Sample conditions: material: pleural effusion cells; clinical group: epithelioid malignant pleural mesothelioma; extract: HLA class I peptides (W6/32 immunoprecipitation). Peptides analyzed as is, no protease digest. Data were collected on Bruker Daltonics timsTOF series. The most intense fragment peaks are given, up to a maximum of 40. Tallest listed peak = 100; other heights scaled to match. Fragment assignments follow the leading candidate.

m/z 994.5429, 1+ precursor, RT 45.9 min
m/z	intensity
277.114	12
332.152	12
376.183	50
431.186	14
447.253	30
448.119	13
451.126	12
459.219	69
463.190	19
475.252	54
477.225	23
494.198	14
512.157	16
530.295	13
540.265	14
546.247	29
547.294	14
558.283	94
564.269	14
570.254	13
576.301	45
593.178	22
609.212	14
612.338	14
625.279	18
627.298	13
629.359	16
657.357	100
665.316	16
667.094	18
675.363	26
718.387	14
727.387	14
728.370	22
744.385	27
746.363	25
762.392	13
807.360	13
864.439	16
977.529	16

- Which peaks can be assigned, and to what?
  277.114 b2 +FE
376.183 b3 +V
475.252 b4 +V
576.301 b5 +T
675.363 b6 +V
762.392 b7 +S
558.283 b5-H2O
657.357 b6-H2O
744.385 b7-H2O
447.253 a4
977.529 p-NH3

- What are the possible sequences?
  {"FEVVTVSTL": 0.99}